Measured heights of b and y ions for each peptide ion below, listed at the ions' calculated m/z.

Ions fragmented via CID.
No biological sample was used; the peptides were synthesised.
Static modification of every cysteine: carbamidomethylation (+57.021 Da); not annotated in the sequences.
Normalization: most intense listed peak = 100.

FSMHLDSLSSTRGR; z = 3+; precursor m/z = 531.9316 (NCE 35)
175.119   2 "y1"
232.140   1 "y2"
235.108   6 "b2"
245.148   2 "y4++"
252.107   2 "b4++"
308.649   1 "b5++"
332.180   3 "y6++"
366.148   3 "b3"
366.163   3 "b6++"
388.242   3 "y3"
388.722   3 "y7++"
409.679   1 "b7++"
432.238   55 "y8++"
489.752   45 "y9++"
503.207   14 "b4"
509.737   3 "b9++"
546.294   50 "y10++"
553.253   2 "b10++"
576.321   2 "y5"
603.777   5 "b11++"
614.823   100 "y11++"
616.291   10 "b5"
663.353   2 "y6"
680.344   65 "y12++"
710.338   2 "b13++"
723.860   29 "y13++"
731.318   11 "b6"
776.437   1 "y7"
818.350   3 "b7"
863.469   3 "y8"
931.434   1 "b8"
978.496   1 "y9"
1018.466   1 "b9"
1091.580   1 "y10"

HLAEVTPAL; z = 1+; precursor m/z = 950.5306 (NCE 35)
300.192   5 "y3"
322.187   2 "b3"
401.239   6 "y4"
451.230   15 "b4"
500.308   1 "y5"
550.298   38 "b5"
629.350   1 "y6"
651.346   100 "b6"
700.388   5 "y7"
748.399   3 "b7"
813.472   1 "y8"
819.436   25 "b8"

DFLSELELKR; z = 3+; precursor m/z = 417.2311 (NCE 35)
152.111   1 "y2++"
175.119   1 "y1"
208.653   1 "y3++"
263.103   15 "b2"
273.174   1 "y4++"
303.214   1 "y2"
376.187   4 "b3"
394.237   2 "y6++"
437.753   38 "y7++"
463.219   1 "b4"
494.295   100 "y8++"
545.341   1 "y4"
567.830   1 "y9++"
592.261   1 "b5"
658.425   1 "y5"
705.345   1 "b6"
787.467   1 "y6"
834.388   1 "b7"
874.499   1 "y7"